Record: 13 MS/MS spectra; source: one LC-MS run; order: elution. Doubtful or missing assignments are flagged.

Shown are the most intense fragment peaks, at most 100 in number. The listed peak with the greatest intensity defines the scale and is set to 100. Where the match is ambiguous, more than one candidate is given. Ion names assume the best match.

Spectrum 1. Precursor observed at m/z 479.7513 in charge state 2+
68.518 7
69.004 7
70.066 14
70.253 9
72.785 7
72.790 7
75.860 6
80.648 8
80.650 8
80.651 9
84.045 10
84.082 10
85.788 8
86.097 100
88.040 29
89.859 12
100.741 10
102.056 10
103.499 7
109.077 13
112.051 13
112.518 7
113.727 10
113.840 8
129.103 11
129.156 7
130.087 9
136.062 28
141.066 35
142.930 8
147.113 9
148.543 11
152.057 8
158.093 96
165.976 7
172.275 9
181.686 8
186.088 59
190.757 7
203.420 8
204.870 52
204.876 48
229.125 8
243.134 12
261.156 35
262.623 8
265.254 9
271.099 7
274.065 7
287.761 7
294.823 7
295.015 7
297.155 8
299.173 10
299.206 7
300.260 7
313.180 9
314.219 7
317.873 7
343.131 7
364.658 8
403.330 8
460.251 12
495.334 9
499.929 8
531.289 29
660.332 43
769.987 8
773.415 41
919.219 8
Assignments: 84.045 [immonium E-H2O], 84.082 [immonium K-NH3], 86.097 [immonium L/I], 102.056 [immonium E], 129.103 [y1-H2O], 130.087 [y1-NH3], 147.113 [y1], 158.093 [a2], 186.088 [b2], 243.134 [int. LE], 261.156 [y2], 299.173 [b3], 460.251 [y4], 531.289 [y5], 660.332 [y6], 773.415 [y7]
Rank 1: NALEAAQNK (probable, 90%)
Matched intensity: 45%; Measured neutral mass: 957.488 Da

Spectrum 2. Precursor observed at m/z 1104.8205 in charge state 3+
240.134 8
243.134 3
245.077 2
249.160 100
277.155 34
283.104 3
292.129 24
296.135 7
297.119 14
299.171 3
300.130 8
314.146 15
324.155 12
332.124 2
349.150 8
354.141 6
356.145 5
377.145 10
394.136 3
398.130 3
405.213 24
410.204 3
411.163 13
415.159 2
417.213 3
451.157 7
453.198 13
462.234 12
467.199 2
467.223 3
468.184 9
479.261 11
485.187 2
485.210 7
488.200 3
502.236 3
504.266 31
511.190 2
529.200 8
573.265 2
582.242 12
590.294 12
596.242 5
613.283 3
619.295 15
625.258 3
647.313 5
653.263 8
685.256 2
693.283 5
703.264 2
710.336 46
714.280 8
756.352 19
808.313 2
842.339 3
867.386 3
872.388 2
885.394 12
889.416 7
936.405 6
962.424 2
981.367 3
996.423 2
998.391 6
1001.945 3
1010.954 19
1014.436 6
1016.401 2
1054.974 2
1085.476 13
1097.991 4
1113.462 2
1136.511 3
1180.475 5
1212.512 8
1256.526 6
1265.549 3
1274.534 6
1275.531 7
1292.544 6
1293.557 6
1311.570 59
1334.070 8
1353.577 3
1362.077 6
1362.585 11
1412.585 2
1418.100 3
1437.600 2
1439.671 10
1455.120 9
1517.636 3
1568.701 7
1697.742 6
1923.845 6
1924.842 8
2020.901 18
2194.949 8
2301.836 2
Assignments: -
Rank 1: unknown
Measured neutral mass: 3311.440 Da

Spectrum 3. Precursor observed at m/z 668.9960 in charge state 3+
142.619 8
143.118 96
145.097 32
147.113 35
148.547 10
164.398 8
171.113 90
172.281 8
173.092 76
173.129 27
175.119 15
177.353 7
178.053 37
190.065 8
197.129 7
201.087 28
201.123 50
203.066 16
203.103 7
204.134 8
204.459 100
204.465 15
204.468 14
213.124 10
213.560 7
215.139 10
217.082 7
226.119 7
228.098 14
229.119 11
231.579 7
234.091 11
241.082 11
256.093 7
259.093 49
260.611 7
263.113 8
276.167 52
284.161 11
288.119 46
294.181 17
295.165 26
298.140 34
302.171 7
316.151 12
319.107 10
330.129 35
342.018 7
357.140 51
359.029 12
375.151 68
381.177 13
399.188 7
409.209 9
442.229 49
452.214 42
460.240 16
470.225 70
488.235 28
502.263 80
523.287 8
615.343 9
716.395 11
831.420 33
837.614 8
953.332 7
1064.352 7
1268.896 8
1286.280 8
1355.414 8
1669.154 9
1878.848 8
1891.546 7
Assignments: 143.118 [a2], 171.113 [b2], 175.119 [y1], 276.167 [y2], 330.129 [int. AEE], 502.263 [y4], 615.343 [y5], 716.395 [y6], 831.420 [y7]
Rank 1: VAEEISSTDNKDTLPETR (probable, 90%)
Matched intensity: 25%; Measured neutral mass: 2003.966 Da

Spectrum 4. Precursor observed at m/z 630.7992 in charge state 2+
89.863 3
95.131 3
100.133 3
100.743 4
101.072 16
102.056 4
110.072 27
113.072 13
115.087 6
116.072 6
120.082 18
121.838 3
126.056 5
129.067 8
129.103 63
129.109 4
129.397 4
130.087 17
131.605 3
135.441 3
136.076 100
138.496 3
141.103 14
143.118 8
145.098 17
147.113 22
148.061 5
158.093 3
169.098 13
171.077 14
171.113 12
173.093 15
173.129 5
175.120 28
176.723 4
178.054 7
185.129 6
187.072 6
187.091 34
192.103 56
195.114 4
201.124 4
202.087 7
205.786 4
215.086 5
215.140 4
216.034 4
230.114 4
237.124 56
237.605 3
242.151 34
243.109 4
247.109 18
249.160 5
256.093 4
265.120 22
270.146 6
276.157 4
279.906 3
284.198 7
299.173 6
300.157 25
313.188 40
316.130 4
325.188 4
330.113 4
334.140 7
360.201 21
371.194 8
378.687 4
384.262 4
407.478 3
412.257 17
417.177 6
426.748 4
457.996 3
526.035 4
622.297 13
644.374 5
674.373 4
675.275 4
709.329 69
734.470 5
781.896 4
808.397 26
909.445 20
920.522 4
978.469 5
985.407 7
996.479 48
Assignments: 120.082 [immonium F], 136.076 [immonium Y], 158.093 [y1-NH3], 175.120 [y1], 237.124 [a2], 247.109 [b2-H2O], 265.120 [b2], 334.140 [b3-H2O], 360.201 [y3], 622.297 [y5], 709.329 [y6], 808.397 [y7], 909.445 [y8], 978.469 [y9-H2O], 996.479 [y9]
Rank 1: YTSTVSFDNAR (probable, 95%)
Matched intensity: 39%; Measured neutral mass: 1259.584 Da

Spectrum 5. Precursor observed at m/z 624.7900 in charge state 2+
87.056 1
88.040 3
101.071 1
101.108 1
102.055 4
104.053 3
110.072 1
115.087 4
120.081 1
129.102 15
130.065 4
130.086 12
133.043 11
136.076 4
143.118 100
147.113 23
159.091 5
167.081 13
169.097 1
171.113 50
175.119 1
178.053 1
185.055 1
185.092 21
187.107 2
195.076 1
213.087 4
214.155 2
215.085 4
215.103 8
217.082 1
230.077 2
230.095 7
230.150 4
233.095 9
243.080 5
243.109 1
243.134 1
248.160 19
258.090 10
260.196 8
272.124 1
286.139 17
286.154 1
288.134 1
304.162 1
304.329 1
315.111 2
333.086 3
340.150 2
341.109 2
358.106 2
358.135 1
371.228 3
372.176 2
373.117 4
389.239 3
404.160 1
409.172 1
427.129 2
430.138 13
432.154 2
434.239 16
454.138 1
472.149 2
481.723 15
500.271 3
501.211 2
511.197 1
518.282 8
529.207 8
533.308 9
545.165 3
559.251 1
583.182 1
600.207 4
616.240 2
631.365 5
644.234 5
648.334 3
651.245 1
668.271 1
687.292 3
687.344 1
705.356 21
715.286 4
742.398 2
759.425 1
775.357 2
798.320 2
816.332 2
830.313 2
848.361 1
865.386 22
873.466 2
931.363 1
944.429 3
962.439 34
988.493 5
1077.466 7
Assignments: -
Rank 1: unassigned
Measured neutral mass: 1247.565 Da
A peptide near this m/z would explain some peaks: AVDPC[+57.0215]GDVWTK (2+), giving 147.113 [y1], 171.113 [b2], 248.160 [y2], 286.139 [b3], 434.239 [y3], 533.308 [y4], 648.334 [y5], 705.356 [y6], 865.386 [y7], 962.439 [y8], 1077.466 [y9]

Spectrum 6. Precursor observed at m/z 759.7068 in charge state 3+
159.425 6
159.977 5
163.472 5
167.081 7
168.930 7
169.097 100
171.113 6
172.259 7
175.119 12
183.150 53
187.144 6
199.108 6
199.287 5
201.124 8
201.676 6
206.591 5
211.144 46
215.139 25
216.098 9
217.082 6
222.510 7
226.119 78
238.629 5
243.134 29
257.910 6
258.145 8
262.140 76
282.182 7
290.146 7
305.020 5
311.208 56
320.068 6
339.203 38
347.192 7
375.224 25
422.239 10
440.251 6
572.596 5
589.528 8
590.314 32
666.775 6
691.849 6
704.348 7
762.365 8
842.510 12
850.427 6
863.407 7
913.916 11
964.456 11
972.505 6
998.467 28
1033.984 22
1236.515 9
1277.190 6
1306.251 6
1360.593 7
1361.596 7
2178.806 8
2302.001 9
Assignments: 183.150 [a2], 211.144 [b2], 226.119 [int. PAG], 262.140 [y2], 282.182 [b3], 311.208 [a4], 339.203 [b4], 375.224 [y3], 440.251 [int. PAGLT], 590.314 [y5], 863.407 [y8], 964.456 [y9], 998.467 [y18^2+], 1033.984 [y19^2+], 1236.515 [y11-NH3]
Rank 1: IPAGLTSDRLC[+57.0215]ETSADNTIDK (probable, 90%)
Matched intensity: 53%; Measured neutral mass: 2276.099 Da

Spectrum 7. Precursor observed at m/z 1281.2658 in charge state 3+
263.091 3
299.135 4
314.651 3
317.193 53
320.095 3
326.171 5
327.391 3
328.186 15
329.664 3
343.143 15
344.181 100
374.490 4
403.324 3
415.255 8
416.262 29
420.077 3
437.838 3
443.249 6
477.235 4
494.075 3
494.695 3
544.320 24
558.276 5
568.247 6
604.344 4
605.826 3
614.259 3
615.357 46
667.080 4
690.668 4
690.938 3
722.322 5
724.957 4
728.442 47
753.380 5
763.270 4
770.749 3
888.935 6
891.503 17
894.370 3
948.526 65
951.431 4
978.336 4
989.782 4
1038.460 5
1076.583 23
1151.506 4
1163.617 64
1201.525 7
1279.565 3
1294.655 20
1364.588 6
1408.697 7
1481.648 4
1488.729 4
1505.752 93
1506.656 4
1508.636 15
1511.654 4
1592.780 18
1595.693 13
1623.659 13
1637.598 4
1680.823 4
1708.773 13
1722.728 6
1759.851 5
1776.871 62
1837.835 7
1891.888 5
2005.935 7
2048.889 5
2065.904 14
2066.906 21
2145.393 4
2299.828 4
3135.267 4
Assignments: -
Rank 1: not identified
Measured neutral mass: 3840.776 Da

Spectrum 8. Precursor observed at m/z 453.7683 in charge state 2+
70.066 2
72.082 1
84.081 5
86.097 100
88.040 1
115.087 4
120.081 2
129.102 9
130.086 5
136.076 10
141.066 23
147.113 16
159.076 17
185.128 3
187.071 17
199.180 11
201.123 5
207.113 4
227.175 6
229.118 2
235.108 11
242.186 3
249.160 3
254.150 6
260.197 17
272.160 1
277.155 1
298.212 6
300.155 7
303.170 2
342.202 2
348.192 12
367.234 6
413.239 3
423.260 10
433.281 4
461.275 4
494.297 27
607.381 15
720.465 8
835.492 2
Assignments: 84.081 [immonium K-NH3], 86.097 [immonium L/I], 88.040 [immonium D], 129.102 [y1-H2O], 130.086 [y1-NH3], 136.076 [immonium Y], 147.113 [y1], 159.076 [a2], 185.128 [int. IA], 187.071 [b2], 199.180 [int. LI-CO], 201.123 [int. DL-CO], 207.113 [int. AY-CO], 227.175 [int. LI], 229.118 [int. DL], 235.108 [int. AY], 242.186 [y2-H2O], 249.160 [int. YL-CO], 260.197 [y2], 272.160 [a3], 277.155 [int. YL], 298.212 [int. LIA], 300.155 [b3], 342.202 [int. DLI], 348.192 [int. IAY], 413.239 [b4], 423.260 [y3], 461.275 [int. LIAY], 494.297 [y4], 607.381 [y5], 720.465 [y6], 835.492 [y7]
Rank 1: ADLIAYLK (confident, 98%)
Matched intensity: 87%; Measured neutral mass: 905.522 Da

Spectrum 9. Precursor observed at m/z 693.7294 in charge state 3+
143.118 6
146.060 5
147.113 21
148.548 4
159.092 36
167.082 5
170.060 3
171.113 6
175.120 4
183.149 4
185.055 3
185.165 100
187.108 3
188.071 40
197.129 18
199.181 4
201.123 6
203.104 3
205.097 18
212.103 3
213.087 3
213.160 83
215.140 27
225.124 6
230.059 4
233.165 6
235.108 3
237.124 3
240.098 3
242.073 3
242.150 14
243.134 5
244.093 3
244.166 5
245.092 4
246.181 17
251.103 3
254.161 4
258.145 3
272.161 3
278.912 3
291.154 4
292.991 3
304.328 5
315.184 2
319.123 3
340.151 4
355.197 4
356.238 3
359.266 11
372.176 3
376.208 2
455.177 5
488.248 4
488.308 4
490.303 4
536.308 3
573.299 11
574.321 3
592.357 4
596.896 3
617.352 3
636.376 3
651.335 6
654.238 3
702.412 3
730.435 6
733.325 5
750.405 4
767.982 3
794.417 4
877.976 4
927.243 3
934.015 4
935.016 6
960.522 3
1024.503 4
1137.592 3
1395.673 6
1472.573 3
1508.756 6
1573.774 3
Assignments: 147.113 [y1], 185.165 [a2], 213.160 [b2], 246.181 [y2], 359.266 [y3], 372.176 [int. ELE], 488.308 [y4], 592.357 [int. PRPQI], 617.352 [y5], 730.435 [y6], 934.015 [y16^2+], 960.522 [y8]
Rank 1: LVLPRPQISDTELEEIVK (probable, 90%)
Matched intensity: 39%; Measured neutral mass: 2078.166 Da

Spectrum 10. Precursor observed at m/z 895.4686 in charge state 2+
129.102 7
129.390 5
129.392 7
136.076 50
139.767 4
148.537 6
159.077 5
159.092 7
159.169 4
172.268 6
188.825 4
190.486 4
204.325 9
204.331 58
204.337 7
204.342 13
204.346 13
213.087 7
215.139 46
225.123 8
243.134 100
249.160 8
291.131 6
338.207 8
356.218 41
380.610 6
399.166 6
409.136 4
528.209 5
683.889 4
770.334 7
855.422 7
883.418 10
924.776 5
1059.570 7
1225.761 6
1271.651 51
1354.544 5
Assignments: 129.102 [y1-H2O], 136.076 [immonium Y], 159.092 [immonium W], 213.087 [int. PD], 215.139 [a2], 225.123 [b2-H2O], 243.134 [b2], 338.207 [b3-H2O], 356.218 [b3], 399.166 [int. PDW], 528.209 [int. PDWE], 770.334 [int. PDWEEL], 1059.570 [y8], 1271.651 [y10]
Rank 1: ELLYPDWEELLLEK (likely, 70%)
Measured neutral mass: 1788.923 Da

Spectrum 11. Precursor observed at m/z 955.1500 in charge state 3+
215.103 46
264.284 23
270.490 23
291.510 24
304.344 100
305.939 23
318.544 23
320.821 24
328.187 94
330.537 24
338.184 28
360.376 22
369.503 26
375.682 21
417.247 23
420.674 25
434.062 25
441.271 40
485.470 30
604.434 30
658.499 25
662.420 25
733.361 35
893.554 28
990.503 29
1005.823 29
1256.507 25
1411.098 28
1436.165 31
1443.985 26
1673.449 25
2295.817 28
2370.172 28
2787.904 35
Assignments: -
Rank 1: unassigned
Measured neutral mass: 2862.428 Da

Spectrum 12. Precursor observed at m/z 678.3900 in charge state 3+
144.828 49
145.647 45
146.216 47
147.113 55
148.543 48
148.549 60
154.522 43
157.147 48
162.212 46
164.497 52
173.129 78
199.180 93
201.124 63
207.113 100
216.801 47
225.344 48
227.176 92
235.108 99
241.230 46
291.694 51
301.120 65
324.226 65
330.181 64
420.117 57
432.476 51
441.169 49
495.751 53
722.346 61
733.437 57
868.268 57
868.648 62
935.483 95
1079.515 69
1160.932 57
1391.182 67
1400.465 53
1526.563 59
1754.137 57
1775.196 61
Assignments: -
Rank 1: no peptide assigned
Measured neutral mass: 2032.148 Da

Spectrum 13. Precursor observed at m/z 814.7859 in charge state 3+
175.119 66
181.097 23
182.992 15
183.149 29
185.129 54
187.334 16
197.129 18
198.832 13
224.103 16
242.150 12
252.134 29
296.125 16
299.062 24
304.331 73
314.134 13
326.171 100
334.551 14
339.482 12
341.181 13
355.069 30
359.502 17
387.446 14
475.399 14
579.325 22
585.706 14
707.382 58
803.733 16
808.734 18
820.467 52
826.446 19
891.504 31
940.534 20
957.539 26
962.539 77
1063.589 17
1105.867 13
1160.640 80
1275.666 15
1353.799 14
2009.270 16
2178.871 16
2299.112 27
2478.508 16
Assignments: 175.119 [y1], 185.129 [b2], 242.150 [int. LQ], 296.125 [int. DPT-H2O], 314.134 [int. DPT], 326.171 [int. PID], 341.181 [int. PTAA], 579.325 [y4], 707.382 [y5], 820.467 [y6], 826.446 [b9-H2O], 891.504 [y7], 957.539 [b10], 962.539 [y8], 1063.589 [y9], 1160.640 [y10], 1275.666 [y11]
Rank 1: LALTFGPSGLPIDPTAALQQYLR (confident, 99%)
Matched intensity: 56%; Measured neutral mass: 2441.336 Da

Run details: enzyme=trypsin. What were the spectra measured on? Q Exactive.